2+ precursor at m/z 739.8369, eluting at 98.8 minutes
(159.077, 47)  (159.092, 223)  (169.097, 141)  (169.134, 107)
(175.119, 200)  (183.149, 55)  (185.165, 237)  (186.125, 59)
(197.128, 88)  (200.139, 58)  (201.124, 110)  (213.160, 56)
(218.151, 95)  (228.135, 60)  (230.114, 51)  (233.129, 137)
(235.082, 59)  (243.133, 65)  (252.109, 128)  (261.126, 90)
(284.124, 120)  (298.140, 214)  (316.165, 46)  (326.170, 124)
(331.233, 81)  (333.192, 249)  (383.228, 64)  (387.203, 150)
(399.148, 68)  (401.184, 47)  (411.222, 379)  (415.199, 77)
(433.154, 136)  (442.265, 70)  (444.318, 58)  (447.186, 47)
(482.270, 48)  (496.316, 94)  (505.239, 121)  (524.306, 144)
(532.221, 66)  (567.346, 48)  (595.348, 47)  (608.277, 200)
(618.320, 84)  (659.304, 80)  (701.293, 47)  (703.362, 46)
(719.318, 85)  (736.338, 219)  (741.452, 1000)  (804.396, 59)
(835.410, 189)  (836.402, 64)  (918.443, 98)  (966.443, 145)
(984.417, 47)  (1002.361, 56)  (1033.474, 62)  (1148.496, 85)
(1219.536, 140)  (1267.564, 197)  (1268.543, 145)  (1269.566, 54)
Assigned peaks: y2 = 333.192, y4 = 505.239, y5 = 618.320, y6 = 804.396, y7 = 918.443, b2 = 261.126, b4 = 447.186, y2-NH3 = 316.165, a2 = 233.129, imm W = 159.092
Candidate: YPADNNWLGDWK
How sure: 0.99
Monoisotopic mass: 1477.6626 Da | Precursor mass error: -2.3 ppm | Share of listed intensity explained: 15% | Bond coverage: 7 of 11 | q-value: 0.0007 | Protein: Sulfur oxidation protein (SoxX) (soxX, Q1LHT5) | Protein positions: 100-111 | Residues the ladder does not order: Y1-P2, A3-D4, G9-D10, W11-K12

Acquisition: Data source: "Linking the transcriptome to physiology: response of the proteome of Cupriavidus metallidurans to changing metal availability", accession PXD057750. The sample under study is from Cupriavidus metallidurans CH34. The sample: medium: Tris-buffered mineral salt medium with sodium gluconate. Proteolysis: trypsin. Acquisition details: instrument Orbitrap Exploris 480, fragmentation HCD.